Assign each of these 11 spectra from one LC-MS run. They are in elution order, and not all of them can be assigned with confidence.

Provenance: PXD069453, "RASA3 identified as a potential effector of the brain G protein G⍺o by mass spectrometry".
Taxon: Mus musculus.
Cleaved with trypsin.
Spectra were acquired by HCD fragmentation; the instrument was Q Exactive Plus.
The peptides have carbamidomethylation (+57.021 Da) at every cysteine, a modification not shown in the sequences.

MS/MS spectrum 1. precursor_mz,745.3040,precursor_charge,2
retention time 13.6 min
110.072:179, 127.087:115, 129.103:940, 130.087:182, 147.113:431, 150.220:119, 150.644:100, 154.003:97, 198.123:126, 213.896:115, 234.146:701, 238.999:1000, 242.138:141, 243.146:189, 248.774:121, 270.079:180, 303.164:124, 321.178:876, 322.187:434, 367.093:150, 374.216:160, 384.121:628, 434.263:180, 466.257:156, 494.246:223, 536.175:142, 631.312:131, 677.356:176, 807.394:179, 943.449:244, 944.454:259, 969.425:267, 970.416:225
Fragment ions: nothing assigned
Candidate: unknown

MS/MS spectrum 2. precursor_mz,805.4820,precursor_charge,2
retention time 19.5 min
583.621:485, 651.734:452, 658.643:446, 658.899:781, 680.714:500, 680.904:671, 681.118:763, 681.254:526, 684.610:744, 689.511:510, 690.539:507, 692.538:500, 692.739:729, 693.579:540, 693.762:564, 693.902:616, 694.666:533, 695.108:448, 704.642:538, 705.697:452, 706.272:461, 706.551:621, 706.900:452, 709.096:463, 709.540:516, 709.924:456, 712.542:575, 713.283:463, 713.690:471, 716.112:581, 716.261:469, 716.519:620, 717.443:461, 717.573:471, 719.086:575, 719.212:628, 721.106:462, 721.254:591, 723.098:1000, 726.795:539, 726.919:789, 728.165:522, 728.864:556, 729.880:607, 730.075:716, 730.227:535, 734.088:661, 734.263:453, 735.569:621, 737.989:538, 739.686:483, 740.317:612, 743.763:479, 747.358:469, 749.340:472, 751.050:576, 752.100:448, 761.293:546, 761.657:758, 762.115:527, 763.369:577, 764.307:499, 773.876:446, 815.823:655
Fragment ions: nothing assigned
Candidate: no confident match

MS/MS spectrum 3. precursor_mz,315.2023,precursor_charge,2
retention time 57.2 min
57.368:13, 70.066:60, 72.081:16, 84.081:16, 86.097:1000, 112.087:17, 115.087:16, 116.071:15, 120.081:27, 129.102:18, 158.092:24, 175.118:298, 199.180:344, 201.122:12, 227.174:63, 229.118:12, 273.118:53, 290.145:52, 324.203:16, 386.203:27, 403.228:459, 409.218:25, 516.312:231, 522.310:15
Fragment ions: nothing assigned
Candidate: no reliable match

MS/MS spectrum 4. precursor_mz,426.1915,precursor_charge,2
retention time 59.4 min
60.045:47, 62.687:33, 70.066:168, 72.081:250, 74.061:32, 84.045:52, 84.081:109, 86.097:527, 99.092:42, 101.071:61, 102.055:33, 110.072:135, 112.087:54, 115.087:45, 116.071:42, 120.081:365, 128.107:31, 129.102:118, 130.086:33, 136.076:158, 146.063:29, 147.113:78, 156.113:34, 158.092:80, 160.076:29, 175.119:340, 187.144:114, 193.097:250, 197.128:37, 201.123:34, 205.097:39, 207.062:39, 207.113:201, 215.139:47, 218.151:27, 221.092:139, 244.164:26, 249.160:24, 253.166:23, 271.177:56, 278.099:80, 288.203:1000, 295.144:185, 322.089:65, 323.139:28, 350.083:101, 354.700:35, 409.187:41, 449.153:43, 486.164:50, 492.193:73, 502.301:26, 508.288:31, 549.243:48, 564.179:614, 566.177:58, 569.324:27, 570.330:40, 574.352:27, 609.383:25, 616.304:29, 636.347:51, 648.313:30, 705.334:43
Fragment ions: nothing assigned
Candidate: no reliable match

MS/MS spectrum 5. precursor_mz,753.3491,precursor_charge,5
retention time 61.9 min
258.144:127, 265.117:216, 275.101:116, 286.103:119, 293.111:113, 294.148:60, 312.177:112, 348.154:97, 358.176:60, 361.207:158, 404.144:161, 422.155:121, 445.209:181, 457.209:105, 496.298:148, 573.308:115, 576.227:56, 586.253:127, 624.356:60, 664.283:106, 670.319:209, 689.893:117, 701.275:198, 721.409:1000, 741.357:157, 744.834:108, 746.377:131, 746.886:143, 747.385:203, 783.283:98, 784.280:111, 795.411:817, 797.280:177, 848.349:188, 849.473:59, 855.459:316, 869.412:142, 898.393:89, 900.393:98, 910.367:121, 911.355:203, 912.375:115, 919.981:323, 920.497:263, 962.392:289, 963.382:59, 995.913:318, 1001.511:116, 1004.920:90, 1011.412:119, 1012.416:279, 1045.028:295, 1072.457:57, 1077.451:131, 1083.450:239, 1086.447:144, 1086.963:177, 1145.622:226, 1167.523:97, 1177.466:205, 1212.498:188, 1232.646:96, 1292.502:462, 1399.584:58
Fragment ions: nothing assigned
Candidate: no reliable match

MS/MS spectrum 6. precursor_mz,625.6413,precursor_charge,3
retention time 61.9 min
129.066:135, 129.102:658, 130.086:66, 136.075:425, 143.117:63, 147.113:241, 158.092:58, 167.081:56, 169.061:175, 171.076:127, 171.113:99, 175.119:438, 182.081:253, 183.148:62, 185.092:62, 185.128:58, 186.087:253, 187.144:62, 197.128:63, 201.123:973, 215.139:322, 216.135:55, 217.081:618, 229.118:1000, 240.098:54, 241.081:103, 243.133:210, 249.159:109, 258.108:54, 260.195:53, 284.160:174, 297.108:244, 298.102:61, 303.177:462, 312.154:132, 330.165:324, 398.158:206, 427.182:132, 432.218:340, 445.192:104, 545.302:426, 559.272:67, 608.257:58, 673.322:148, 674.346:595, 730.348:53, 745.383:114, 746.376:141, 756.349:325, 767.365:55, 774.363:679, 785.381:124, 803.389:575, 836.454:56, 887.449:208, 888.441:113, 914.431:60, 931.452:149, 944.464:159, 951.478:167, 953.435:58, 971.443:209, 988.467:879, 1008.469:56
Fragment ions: nothing assigned
Candidate: unknown

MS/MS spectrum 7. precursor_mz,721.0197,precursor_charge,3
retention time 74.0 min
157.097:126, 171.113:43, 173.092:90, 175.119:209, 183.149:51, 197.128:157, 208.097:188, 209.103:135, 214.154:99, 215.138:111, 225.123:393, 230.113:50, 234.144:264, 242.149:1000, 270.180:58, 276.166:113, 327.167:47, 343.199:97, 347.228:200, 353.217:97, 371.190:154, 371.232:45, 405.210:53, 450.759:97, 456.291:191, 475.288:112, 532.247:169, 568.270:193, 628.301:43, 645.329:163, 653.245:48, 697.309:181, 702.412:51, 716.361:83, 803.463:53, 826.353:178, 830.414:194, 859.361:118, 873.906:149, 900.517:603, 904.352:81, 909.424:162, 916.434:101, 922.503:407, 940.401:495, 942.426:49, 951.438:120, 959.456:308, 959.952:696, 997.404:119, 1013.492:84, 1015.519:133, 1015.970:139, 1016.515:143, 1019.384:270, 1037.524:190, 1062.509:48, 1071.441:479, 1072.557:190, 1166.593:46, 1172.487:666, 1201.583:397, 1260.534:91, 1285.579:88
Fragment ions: nothing assigned
Candidate: unknown
Some peaks fit a peptide that may have been co-isolated: GVITMNEEYETR, 2+, precursor 721.33. Ions: b2 157.097, y1 175.119, b3 270.180, y2 276.166, b4 371.232, y3 405.210, y4 568.270, y6 826.353, y7 940.401, y8 1071.441, y9 1172.487, y10 1285.579

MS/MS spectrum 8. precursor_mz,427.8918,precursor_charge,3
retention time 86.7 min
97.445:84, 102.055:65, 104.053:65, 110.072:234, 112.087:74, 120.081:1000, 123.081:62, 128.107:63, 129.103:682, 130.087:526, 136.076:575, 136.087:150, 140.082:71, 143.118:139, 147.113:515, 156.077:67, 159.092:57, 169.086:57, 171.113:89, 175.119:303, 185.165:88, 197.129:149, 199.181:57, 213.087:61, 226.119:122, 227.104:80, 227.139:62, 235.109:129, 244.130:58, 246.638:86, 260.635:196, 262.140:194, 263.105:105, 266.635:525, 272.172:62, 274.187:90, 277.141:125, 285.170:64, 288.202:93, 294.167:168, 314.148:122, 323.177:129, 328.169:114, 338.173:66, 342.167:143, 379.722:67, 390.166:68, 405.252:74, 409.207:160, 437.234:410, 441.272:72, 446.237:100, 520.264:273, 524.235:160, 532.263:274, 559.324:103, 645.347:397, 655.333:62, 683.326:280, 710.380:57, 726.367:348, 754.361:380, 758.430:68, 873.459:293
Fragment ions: nothing assigned
Candidate: no peptide assigned

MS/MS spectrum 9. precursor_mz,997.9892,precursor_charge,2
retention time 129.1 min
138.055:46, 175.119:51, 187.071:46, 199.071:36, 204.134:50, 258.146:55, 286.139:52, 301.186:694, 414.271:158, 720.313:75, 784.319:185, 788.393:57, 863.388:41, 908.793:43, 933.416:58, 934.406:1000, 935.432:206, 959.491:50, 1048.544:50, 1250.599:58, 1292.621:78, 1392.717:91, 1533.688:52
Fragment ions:
204.134 → y2
301.186 → y3
414.271 → y4
788.393 → y7
1048.544 → y9
1392.717 → y13
286.139 → b3
258.146 → a3
Candidate: VGESTESGTVIFCDVLPGK
Match confidence: probable
Alternatives: none found
Molecular formula: C86H139N21O31S
Monoisotopic mass: 1993.9667 Da
Share of listed intensity explained: 37%

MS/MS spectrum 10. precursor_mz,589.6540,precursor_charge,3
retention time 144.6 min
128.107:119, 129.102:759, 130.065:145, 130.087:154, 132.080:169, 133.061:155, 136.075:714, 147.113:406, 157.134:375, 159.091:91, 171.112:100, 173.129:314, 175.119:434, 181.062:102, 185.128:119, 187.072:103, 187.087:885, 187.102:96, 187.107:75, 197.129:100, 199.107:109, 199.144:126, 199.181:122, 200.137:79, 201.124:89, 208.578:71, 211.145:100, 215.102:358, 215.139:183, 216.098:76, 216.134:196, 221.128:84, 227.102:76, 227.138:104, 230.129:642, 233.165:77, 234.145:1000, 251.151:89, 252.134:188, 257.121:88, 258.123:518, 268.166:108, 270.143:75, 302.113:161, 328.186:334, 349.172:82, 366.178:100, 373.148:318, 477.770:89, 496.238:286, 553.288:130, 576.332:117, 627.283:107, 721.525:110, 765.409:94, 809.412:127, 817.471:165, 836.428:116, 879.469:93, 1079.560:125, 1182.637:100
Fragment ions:
147.113 → y1
234.145 → y2
576.332 → y6
817.471 → y8
477.770 → y9(2+)
1182.637 → y11
258.123 → b2
373.148 → b3
129.102 → y1-18
130.087 → y1-17
216.134 → y2-18
201.124 → y4-17(2+)
230.129 → a2
328.186 → DVL internal
366.178 → LDH internal
159.091 → immonium W
Candidate: AWDVLLDHIQSAALSK
Match confidence: probable
Alternatives: none found
Molecular formula: C80H127N21O24
Monoisotopic mass: 1765.9363 Da
Share of listed intensity explained: 40%

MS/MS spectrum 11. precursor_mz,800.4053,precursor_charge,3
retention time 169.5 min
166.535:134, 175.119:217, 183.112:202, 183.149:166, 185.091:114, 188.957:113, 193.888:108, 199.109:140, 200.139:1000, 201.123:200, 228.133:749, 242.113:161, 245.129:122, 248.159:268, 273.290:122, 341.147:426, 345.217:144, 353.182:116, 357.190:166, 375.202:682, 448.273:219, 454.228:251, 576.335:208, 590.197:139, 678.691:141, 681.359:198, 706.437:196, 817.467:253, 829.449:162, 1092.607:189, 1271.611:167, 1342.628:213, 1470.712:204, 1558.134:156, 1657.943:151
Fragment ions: nothing assigned
Candidate: none found